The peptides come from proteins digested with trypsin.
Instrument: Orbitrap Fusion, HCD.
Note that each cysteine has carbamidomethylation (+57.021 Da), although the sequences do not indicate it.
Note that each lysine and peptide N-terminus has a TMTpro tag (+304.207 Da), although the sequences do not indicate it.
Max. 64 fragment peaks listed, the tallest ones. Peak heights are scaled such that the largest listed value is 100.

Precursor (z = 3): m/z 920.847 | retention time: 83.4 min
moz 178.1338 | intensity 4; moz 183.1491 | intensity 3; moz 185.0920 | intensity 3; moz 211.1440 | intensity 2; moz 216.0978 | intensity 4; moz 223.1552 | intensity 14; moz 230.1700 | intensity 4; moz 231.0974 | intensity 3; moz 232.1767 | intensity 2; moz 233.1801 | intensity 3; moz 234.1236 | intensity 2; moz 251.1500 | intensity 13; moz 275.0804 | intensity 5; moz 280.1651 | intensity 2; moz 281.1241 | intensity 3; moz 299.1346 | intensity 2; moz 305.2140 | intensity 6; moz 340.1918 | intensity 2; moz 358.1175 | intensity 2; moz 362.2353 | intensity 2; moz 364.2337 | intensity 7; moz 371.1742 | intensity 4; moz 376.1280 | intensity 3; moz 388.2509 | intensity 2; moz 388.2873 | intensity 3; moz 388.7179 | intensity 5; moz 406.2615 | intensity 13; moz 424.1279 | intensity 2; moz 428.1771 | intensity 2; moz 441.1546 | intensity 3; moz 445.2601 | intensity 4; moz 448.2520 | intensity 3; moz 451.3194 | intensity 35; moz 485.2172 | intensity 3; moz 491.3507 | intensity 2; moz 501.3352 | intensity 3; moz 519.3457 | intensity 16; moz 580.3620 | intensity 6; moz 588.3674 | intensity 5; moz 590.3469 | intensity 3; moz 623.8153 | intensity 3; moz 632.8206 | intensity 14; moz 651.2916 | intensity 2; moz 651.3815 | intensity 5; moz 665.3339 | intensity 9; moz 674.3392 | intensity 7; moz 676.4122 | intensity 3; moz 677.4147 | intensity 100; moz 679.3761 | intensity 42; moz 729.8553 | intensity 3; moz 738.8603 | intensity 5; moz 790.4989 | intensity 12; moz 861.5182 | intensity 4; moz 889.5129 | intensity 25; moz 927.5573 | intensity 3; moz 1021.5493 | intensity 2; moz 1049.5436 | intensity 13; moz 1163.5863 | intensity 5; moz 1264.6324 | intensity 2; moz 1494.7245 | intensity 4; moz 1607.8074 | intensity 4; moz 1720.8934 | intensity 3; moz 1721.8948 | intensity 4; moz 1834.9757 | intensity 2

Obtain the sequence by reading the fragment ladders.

Charge 3+ and m/z 920.847 put the neutral mass of the precursor at 2759.519 Da.

From the C-terminus, the y series, with water plus one proton (19.018) as its origin:
y1 451.3194: +432.3016 = K(+304.21)
y2 580.3620: +129.0426 = E
y3 677.4147: +97.0527 = P
y4 790.4989: +113.0842 = L/I
y5 927.5573: +137.0584 = H
Remaining mass between the last y ion and MH+: 1832.97 = a gap, not read here

Beginning at a proton (1.007), read the b ions from the N-terminus:
b1 406.2615: +405.2542 = T with the terminal +304.21
b2 519.3457: +113.0842 = L/I
b3 679.3761: +160.0304 = C(+57.02)
b5 889.5129: +210.1368 = a gap that may be L/I + P (this step gives no order)
b6 1049.5436: +160.0307 = C(+57.02)
b7 1163.5863: +114.0427 = N
b8 1264.6324: +101.0461 = T
b10 1494.7245: +230.0921 = a gap that may be E + T, or M + V (this step gives no order)
b11 1607.8074: +113.0829 = L/I
b12 1720.8934: +113.0860 = L/I

Between the cleavages of b 1720.8934 and y 927.5573, by the precursor mass: 113.08 = L/I

Together the steps give TLC[210.1368]CNT[230.0921]LLLHLPEK, with each open stretch written as its mass. Each L may be isoleucine.

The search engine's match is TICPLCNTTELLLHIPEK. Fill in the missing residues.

210.1368 = PL (calculated 210.137)
230.0921 = TE (calculated 230.090)
Whole peptide: calculated 2759.521 Da, measured 2759.519.

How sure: very high, 99%
Peaks accounted for: y(3) (677.4147) | b(3) (679.3761) | y(1) (451.3194) | b(5) (889.5129) | b(2) (519.3457) | LH-CO internal (223.1552) | LH internal (251.1500) | b(1) (406.2615) | b(6) (1049.5436) | y(4) (790.4989) | LLH internal (364.2337) | y(2) (580.3620) | cleaved tag (305.2140) | b(7) (1163.5863) | CN internal (275.0804) | a(3) (651.3815) | ICP internal (371.1742) | b(10) (1494.7245) | NT internal (216.0978) | b(12) M+1 (1721.8948) | b(11) (1607.8074) | a(5) (861.5182) | b(2)-H2O (501.3352) | PL-CO internal (183.1491) | CNT internal (376.1280) | PLCN internal (485.2172) | b(12) (1720.8934) | TE internal (231.0974) | y(5) (927.5573) | a(2) (491.3507) | b(8) (1264.6324) | a(6) (1021.5493) | CNT-H2O internal (358.1175) | PL internal (211.1440)